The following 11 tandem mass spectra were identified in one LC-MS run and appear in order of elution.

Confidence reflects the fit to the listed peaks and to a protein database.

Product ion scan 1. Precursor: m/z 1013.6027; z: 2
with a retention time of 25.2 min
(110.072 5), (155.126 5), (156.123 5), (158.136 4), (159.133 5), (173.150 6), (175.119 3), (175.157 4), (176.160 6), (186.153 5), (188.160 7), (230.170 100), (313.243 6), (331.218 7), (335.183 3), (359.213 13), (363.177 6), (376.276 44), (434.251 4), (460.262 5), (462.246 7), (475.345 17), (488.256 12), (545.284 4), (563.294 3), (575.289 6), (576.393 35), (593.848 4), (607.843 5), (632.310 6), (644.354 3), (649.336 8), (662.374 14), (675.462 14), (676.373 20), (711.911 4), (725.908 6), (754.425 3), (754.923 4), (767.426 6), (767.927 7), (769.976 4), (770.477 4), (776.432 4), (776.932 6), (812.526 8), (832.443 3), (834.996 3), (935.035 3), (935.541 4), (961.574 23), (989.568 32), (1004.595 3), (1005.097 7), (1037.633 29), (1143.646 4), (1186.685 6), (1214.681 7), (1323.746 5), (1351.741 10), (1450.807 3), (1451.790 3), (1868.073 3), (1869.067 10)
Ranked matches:
* (tmt)-EESGK(tmt)PGAHVTVK(tmt): 99%
Precursor mass error: +4.0 ppm
Explained intensity: 78%
Bond coverage: 11 of 12
Species: Mus musculus
Peak identities:
376.276,y1
475.345,y2
576.393,y3
675.462,y4
812.526,y5
1037.633,y8
769.976,y11 2+
359.213,b1
488.256,b2
575.289,b3
632.310,b4
989.568,b5
1143.646,b7
1214.681,b8
607.843,b8 2+
1351.741,b9
676.373,b9 2+
1450.807,b10
725.908,b10 2+
776.432,b11 2+
767.426,b11-H2O 2+
331.218,a1
460.262,a2
961.574,a5
1186.685,a8
1323.746,a9
1004.595,prec-H2O 2+
363.177,int(PGAH)
462.246,int(PGAHV)
563.294,int(PGAHVT)
110.072,Imm-H
230.170,cleaved tag
767.927,b11-H2O 2+ isotope
770.477,y11 2+ isotope
776.932,b11 2+ isotope
1005.097,prec-H2O 2+ isotope

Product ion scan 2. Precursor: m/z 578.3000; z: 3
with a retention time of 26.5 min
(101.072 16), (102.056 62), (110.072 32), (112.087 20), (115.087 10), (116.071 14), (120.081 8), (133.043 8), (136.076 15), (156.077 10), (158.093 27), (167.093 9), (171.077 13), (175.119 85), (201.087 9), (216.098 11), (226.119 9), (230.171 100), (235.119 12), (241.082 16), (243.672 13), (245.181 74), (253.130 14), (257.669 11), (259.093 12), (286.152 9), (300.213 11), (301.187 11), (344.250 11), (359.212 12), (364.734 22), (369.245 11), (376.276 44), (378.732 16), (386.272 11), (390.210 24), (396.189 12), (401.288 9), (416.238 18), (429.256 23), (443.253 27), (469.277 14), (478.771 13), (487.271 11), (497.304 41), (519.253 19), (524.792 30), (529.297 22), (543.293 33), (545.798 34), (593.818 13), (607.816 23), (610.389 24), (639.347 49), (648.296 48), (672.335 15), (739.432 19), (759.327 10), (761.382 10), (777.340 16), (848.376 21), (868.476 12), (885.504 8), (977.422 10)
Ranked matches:
* (tmt)-RQLEEAEEESQR: 90%
Precursor mass error: +11.0 ppm
Explained intensity: 52%
Bond coverage: 9 of 11
Species: Mus musculus
Peak identities:
175.119,y1
390.210,y3
519.253,y4
648.296,y5
777.340,y6
848.376,y7
977.422,y8
386.272,b1
257.669,b2 2+
378.732,b4 2+
885.504,b5
443.253,b5 2+
478.771,b6 2+
543.293,b7 2+
607.816,b8 2+
672.335,b9 2+
158.093,y1-NH3
286.152,y2-NH3
759.327,y6-H2O
497.304,b2-NH3
610.389,b3-NH3
739.432,b4-NH3
868.476,b5-NH3
101.072,Imm-Q
102.056,Imm-E
112.087,Imm-R-NH3
230.171,cleaved tag

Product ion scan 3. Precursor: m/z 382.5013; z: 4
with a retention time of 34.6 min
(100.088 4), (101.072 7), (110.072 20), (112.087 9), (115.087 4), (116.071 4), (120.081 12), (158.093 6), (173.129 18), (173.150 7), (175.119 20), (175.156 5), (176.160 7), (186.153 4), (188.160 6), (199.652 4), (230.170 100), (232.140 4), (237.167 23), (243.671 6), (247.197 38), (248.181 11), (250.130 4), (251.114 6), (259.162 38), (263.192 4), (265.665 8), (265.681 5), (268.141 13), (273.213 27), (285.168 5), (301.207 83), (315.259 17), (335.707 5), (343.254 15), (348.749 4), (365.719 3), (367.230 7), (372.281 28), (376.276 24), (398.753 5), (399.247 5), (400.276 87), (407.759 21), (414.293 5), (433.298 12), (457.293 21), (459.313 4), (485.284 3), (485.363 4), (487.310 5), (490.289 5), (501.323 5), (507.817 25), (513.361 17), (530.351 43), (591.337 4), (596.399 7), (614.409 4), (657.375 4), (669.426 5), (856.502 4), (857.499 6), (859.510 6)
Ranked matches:
* (tmt)-AVITVQRPGK(tmt): 99%
Precursor mass error: +3.3 ppm
Explained intensity: 59%
Bond coverage: 8 of 9
Species: Mus musculus
Peak identities:
376.276,y1
433.298,y2
530.351,y3
265.681,y3 2+
407.759,y5 2+
457.293,y6 2+
507.817,y7 2+
301.207,b1
400.276,b2
513.361,b3
614.409,b4
669.426,y4-NH3
399.247,y5-NH3 2+
596.399,b4-H2O
273.213,a1
372.281,a2
485.363,a3
285.168,int(QR)
485.284,int(TVQR)
101.072,Imm-Q
112.087,Imm-R-NH3
230.170,cleaved tag

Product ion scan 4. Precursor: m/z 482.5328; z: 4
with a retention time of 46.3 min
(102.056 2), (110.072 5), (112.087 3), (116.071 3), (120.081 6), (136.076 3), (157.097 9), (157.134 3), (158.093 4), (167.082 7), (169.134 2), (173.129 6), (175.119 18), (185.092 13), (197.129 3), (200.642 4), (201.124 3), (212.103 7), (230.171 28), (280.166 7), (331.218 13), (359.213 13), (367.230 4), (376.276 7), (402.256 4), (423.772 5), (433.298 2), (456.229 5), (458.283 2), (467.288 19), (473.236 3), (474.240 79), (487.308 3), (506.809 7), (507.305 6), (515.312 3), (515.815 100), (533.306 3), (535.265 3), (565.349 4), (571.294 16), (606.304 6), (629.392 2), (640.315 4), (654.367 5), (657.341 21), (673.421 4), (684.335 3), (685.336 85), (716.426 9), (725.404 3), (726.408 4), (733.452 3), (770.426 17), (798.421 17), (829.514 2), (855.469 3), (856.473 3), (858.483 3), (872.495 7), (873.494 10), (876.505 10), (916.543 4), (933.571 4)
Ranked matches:
* (tmt)-EDPNLVPSISNK(tmt)R: 99%
Precursor mass error: +4.2 ppm
Explained intensity: 82%
Bond coverage: 10 of 12
Peak identities:
175.119,y1
733.452,y4
367.230,y4 2+
423.772,y5 2+
933.571,y6
467.288,y6 2+
515.815,y7 2+
565.349,y8 2+
359.213,b1
474.240,b2
571.294,b3
685.336,b4
798.421,b5
158.093,y1-NH3
629.392,y3-NH3
716.426,y4-NH3
829.514,y5-NH3
916.543,y6-NH3
458.283,y6-H2O 2+
506.809,y7-H2O 2+
507.305,y7-NH3 2+
456.229,b2-H2O
331.218,a1
657.341,a4
770.426,a5
157.097,int(PS-CO)
167.082,int(PS-H2O)
169.134,int(VP-CO)
173.129,int(SI-CO)
185.092,int(PS)
197.129,int(VP)
201.124,int(SI)
212.103,int(PN)
102.056,Imm-E
112.087,Imm-R-NH3
230.171,cleaved tag

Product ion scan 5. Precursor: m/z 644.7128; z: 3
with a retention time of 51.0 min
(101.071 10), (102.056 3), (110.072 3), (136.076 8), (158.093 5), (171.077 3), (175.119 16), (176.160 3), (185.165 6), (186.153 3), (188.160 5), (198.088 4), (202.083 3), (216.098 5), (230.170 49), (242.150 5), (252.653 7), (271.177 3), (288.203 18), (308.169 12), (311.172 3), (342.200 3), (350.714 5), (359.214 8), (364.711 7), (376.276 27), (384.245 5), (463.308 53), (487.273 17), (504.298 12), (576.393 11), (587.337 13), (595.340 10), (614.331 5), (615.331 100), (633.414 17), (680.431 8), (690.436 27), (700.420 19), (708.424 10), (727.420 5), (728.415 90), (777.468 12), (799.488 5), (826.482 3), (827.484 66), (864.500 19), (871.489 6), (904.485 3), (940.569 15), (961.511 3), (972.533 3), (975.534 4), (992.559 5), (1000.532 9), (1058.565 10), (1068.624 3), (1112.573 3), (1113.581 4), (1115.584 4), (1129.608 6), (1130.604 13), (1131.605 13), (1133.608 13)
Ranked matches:
* (tmt)-EQQIVIQSSGGLSK(tmt): 99%
Precursor mass error: +3.7 ppm
Explained intensity: 69%
Bond coverage: 13 of 13
Species: Mus musculus
Peak identities:
376.276,y1
463.308,y2
576.393,y3
633.414,y4
690.436,y5
777.468,y6
864.500,y7
992.559,y8
359.214,b1
487.273,b2
615.331,b3
728.415,b4
827.484,b5
940.569,b6
1068.624,b7
975.534,y8-NH3
587.337,a3
700.420,a4
799.488,a5
198.088,int(QS-H2O)
202.083,int(SGG)
216.098,int(QS)
242.150,int(QI)
101.071,Imm-Q
102.056,Imm-E
230.170,cleaved tag

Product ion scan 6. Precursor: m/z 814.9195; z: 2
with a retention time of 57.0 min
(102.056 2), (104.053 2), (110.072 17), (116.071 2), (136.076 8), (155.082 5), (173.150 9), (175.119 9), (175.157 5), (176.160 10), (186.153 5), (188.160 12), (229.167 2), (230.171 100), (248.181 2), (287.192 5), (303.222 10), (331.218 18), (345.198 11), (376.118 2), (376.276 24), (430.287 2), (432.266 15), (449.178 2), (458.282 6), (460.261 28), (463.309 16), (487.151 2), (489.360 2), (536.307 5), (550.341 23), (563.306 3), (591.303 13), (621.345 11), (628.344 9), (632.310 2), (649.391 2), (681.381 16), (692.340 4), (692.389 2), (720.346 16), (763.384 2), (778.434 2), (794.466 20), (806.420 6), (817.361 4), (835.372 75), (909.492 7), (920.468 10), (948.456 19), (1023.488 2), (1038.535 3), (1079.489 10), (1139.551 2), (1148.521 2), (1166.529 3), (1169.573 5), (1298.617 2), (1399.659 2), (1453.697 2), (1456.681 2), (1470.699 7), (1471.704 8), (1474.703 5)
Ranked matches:
* (tmt)-TEMEDLMSSK(tmt): 99%
Precursor mass error: +2.6 ppm
Explained intensity: 68%
Bond coverage: 9 of 9
Species: Mus musculus
Peak identities:
376.276,y1
463.309,y2
550.341,y3
681.381,y4
794.466,y5
909.492,y6
1038.535,y7
1169.573,y8
1298.617,y9
331.218,b1
460.261,b2
591.303,b3
720.346,b4
835.372,b5
948.456,b6
1079.489,b7
1166.529,b8
817.361,b5-H2O
1148.521,b8-H2O
303.222,a1
432.266,a2
563.306,a3
376.118,int(MED)
102.056,Imm-E
104.053,Imm-M
230.171,cleaved tag

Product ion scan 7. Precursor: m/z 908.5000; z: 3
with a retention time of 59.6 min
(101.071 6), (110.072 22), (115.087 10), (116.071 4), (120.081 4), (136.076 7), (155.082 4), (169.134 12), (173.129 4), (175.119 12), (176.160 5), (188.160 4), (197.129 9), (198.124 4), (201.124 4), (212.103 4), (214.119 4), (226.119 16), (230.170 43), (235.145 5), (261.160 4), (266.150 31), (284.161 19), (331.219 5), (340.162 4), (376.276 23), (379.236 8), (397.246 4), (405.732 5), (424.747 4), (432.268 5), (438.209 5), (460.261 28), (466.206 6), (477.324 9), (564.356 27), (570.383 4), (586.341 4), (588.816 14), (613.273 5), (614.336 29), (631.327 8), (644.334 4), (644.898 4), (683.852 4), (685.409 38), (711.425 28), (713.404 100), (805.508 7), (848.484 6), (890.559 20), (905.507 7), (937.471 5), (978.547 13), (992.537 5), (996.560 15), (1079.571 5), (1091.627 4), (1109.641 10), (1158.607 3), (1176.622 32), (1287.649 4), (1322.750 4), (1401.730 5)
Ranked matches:
* (tmt)-TEPGVPVSLVNPQPSSGHFSTK(tmt): 99%
Precursor mass error: +3.2 ppm
Explained intensity: 84%
Bond coverage: 16 of 21
Species: Mus musculus
Peak identities:
376.276,y1
477.324,y2
564.356,y3
711.425,y4
848.484,y5
424.747,y5 2+
905.507,y6
992.537,y7
1079.571,y8
1176.622,y9
588.816,y9 2+
1401.730,y11
331.219,b1
460.261,b2
614.336,b4
713.404,b5
996.560,b8
1109.641,b9
1322.750,b11
1158.607,y9-H2O
1287.649,y10-NH3
644.334,y10-NH3 2+
978.547,b8-H2O
1091.627,b9-H2O
432.268,a2
586.341,a4
685.409,a5
155.082,int(PG)
169.134,int(VP-CO)
173.129,int(SL-CO)
197.129,int(VP)
198.124,int(PQ-CO)
201.124,int(SL)
212.103,int(NP)
214.119,int(VN)
226.119,int(PQ)
266.150,int(PVS-H2O)
284.161,int(PVS)
340.162,int(NPQ)
397.246,int(PVSL)
466.206,int(PSSGH)
613.273,int(PSSGHF)
101.071,Imm-Q
110.072,Imm-H
120.081,Imm-F
230.170,cleaved tag

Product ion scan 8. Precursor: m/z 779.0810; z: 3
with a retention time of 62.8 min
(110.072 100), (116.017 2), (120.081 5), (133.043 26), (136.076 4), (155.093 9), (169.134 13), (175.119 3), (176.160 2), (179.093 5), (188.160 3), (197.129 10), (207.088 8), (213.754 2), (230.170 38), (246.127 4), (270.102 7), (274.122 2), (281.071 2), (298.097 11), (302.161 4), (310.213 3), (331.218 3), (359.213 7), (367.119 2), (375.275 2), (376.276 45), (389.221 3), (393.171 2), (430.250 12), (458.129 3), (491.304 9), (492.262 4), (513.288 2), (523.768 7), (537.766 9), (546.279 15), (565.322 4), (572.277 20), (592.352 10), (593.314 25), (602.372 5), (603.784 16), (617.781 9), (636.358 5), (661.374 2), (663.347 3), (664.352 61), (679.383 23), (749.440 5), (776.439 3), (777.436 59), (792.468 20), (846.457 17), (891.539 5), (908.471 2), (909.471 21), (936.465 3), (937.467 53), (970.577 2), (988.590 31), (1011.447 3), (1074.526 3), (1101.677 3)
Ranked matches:
* (tmt)-EAYALC(cam)HC(cam)LPVLSTDK(tmt): 99%
Precursor mass error: +4.0 ppm
Explained intensity: 81%
Bond coverage: 15 of 15
Species: Mus musculus
Peak identities:
376.276,y1
491.304,y2
592.352,y3
679.383,y4
792.468,y5
891.539,y6
988.590,y7
1101.677,y8
359.213,b1
430.250,b2
593.314,b3
664.352,b4
777.436,b5
937.467,b6
1074.526,b7
537.766,b7 2+
617.781,b8 2+
661.374,y4-H2O
970.577,y7-H2O
331.218,a1
565.322,a3
636.358,a4
749.440,a5
909.471,a6
169.134,int(PV-CO)
197.129,int(PV)
246.127,int(LC(cam)-CO)
270.102,int(C(cam)H-CO)
274.122,int(LC(cam))
298.097,int(C(cam)H)
310.213,int(LPV)
458.129,int(C(cam)HC(cam))
110.072,Imm-H
133.043,Imm-C(cam)
136.076,Imm-Y
230.170,cleaved tag

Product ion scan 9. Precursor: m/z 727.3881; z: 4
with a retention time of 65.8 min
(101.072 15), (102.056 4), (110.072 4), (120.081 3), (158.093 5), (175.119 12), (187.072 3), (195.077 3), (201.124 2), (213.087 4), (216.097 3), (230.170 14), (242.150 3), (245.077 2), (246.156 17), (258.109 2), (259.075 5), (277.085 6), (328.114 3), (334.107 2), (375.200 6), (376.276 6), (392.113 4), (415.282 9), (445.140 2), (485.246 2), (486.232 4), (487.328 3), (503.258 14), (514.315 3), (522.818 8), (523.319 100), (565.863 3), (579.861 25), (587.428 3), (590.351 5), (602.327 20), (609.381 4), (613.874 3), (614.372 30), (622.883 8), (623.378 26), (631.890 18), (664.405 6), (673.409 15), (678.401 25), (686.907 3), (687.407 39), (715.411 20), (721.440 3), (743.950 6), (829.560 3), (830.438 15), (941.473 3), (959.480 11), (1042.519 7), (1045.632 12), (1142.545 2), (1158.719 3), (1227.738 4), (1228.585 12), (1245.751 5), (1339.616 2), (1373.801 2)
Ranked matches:
* (tmt)-K(tmt)LETDISQIQGEM(ox)EDIVQEAR: 99%
Precursor mass error: +4.3 ppm
Explained intensity: 82%
Bond coverage: 15 of 20
Peak identities:
175.119,y1
246.156,y2
375.200,y3
503.258,y4
602.327,y5
715.411,y6
830.438,y7
959.480,y8
587.428,b1
829.560,b3
415.282,b3 2+
1045.632,b5
523.319,b5 2+
1158.719,b6
579.861,b6 2+
1245.751,b7
623.378,b7 2+
1373.801,b8
687.407,b8 2+
743.950,b9 2+
158.093,y1-NH3
485.246,y4-H2O
486.232,y4-NH3
941.473,y8-H2O
1042.519,y9-CH4SO
1228.585,y11-CH4SO
514.315,b5-H2O 2+
1227.738,b7-H2O
614.372,b7-H2O 2+
678.401,b8-H2O 2+
187.072,int(GE)
201.124,int(IS)
216.097,int(SQ)
242.150,int(QI)
245.077,int(ED)
258.109,int(QE)
259.075,int(EM(ox)-H2O)
277.085,int(EM(ox))
334.107,int(GEM(ox))
392.113,int(M(ox)ED)
101.072,Imm-Q
102.056,Imm-E
230.170,cleaved tag

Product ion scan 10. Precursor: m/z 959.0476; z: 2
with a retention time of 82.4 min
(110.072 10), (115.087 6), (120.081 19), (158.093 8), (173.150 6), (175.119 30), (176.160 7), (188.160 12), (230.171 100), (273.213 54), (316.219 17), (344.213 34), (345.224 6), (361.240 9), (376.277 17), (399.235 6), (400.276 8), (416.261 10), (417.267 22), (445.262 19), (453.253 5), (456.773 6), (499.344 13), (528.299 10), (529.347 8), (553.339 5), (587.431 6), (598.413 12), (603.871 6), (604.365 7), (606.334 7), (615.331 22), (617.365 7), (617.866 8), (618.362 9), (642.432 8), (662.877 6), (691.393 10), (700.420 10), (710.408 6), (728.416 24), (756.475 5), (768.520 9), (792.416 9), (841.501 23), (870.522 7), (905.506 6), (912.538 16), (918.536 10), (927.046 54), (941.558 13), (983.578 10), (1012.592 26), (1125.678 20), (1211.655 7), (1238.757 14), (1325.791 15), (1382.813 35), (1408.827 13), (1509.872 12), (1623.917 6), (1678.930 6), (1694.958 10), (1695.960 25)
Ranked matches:
* (tmt)-NTM(ox)SLLAANNLLAGLR: 99%
Precursor mass error: +4.7 ppm
Explained intensity: 61%
Bond coverage: 14 of 15
Species: Mus musculus
Peak identities:
175.119,y1
345.224,y3
416.261,y4
529.347,y5
642.432,y6
756.475,y7
870.522,y8
941.558,y9
1012.592,y10
1125.678,y11
1238.757,y12
1325.791,y13
344.213,b1
445.262,b2
792.416,b5
905.506,b6
158.093,y1-NH3
399.235,y4-NH3
1408.827,y14-CH4SO
1509.872,y15-CH4SO
528.299,b3-CH4SO
615.331,b4-CH4SO
728.416,b5-CH4SO
841.501,b6-CH4SO
912.538,b7-CH4SO
983.578,b8-CH4SO
1211.655,b10-CH4SO
316.219,a1
417.267,a2
927.046,prec-CH4SO 2+
230.171,cleaved tag

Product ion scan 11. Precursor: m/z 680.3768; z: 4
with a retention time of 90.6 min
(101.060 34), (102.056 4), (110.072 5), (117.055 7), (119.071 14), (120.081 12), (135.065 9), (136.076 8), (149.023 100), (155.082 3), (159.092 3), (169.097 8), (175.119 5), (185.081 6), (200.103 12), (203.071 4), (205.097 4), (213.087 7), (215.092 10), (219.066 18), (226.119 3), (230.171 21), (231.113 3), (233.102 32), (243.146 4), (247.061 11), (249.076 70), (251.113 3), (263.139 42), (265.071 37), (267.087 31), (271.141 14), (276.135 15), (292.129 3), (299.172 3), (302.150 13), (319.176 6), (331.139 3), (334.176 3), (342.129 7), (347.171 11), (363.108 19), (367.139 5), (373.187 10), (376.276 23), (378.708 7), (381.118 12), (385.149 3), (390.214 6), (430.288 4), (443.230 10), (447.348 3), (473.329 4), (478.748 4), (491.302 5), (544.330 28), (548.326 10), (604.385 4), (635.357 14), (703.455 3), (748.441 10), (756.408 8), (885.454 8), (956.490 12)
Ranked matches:
* (tmt)-SINPDEAVAYGAAVQAAILSGDK(tmt): 90%
Precursor mass error: +5.1 ppm
Explained intensity: 19%
Bond coverage: 10 of 22
Species: Mus musculus
Peak identities:
376.276,y1
491.302,y2
548.326,y3
635.357,y4
748.441,y5
430.288,b2
544.330,b3
756.408,b5
885.454,b6
956.490,b7
102.056,Imm-E
136.076,Imm-Y
230.171,cleaved tag

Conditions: The sample material stems from Mus musculus. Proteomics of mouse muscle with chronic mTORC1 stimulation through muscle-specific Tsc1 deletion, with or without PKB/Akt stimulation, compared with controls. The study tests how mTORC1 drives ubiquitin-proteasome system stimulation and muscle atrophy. Recorded for this sample: material: skeletal muscle. Digested with trypsin. For these measurements the instrument was Q Exactive HF.